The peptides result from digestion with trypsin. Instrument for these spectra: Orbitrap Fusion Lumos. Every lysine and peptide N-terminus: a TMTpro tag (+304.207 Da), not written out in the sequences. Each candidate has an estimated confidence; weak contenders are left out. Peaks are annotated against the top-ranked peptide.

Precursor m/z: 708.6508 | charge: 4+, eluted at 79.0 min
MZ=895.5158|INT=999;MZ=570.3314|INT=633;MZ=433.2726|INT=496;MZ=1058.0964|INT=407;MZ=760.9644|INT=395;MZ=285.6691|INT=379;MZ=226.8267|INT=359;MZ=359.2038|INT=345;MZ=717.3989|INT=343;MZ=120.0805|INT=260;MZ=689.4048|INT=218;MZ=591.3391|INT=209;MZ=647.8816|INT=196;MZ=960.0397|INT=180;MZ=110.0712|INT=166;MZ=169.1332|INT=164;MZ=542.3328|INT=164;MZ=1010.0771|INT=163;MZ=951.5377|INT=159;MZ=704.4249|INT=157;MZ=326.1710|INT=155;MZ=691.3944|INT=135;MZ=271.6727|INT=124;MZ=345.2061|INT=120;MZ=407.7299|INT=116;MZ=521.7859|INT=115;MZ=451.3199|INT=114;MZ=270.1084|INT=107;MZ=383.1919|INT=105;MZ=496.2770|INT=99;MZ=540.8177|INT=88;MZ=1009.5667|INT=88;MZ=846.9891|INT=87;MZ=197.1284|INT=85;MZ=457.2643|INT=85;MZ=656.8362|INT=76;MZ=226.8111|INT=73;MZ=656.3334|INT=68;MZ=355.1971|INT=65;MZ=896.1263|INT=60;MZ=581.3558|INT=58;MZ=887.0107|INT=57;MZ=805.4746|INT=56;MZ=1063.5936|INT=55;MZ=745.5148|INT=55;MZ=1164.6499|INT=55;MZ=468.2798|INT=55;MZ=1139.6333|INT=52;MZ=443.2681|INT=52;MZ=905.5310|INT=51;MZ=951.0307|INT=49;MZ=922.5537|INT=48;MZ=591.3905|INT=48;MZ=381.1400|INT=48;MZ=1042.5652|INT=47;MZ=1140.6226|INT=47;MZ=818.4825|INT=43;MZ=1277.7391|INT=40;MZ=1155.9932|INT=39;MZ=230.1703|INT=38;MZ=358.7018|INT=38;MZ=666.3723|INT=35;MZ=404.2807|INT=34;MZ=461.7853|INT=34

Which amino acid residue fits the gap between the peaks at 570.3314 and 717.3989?
Observed 147.0675, residue mass 147.0684, matched to phenylalanine (F).

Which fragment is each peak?
922.55 y9
461.79 y9++
540.82 y11++ +GT
591.34 y12++ +T
647.88 y13++ +L
704.42 y14++ +L
760.96 y15++ +L
818.48 y16++ +D
846.99 y17++ +G
895.52 y18++ +P
960.04 y19++ +E
1009.57 y20++ +V
1058.10 y21++ +P
433.27 b1 +Q
570.33 b2 +H
285.67 b2++
717.40 b3 +F
359.20 b3++
407.73 b4++ +P
457.26 b5++ +V
1042.57 b6 +E
521.79 b6++
656.33 b9++ +PGD
581.36 y5-NH3
905.53 y9-NH3
1063.59 y11-NH3
1164.65 y12-NH3
1277.74 y13-NH3
887.01 y18-NH3++
951.03 y19-H2O++
542.33 a2
689.40 a3
169.13 internal PV-CO
197.13 internal PV
270.11 internal PGD
326.17 internal PVE
383.19 internal VEPG
496.28 internal PGDLL
110.07 Imm-H
120.08 Imm-F
656.84 b9++ M+1
1010.08 y20++ M+1

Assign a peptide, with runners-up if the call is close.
{"QHFPVEPGDLLLTGTPAGVGPIRR": 0.99}

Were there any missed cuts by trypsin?
Missed after R23; count 1.